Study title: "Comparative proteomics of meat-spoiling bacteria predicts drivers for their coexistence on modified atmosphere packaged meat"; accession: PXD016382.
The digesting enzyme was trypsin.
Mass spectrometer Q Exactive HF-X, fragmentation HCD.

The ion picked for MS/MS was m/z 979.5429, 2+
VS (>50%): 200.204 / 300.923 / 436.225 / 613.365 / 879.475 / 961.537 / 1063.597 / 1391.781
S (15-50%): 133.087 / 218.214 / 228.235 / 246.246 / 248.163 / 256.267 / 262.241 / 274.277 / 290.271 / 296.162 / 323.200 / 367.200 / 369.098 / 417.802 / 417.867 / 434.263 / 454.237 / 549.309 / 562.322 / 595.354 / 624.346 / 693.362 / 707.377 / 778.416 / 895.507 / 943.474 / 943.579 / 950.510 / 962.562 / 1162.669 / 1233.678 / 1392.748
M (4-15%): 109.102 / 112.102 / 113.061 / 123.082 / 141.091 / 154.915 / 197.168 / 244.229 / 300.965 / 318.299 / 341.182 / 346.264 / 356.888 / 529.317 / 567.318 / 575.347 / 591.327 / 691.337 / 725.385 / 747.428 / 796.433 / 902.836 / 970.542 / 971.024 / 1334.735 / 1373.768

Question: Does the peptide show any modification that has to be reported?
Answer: Modified: yes (cyclisation to pyroglutamate on the N-terminus).

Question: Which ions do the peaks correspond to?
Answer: 248.16 is y2; 296.16 is b3; 367.20 is b4; 434.26 is y4; 436.23 is b5-H2O; 454.24 is b5; 549.31 is b6-H2O; 562.32 is y5; 567.32 is b6; 624.35 is b7; 693.36 is y6; 707.38 is b8-H2O; 725.39 is b8; 778.42 is b9-H2O; 796.43 is b9; 879.48 is y8; 895.51 is b10; 950.51 is y9; 970.54 is prec-H2O++; 971.02 is prec-NH3++; 1063.60 is y10; 1162.67 is y11; 1233.68 is y12; 1334.74 is y13; 1373.77 is y14-H2O; 1391.78 is y14

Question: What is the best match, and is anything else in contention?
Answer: [Gln->pyro-Glu]-QIAASLGTAVLASVMQSVTK
Estimated confidence: 0.90

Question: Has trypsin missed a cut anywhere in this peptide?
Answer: None present.

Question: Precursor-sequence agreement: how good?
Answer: A theoretical m/z of 979.5350 puts the error at +8.1 ppm.

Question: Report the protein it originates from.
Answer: Multidrug efflux MFS transporter (KII88_06715, A0AB35G0D0, Leuconostoc gelidum), residues 419 to 438; it is shared, with other genes numbering 1.

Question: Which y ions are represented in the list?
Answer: y2, y4, y5, y6, y8, y9, y10, y11, y12, y13 and y14.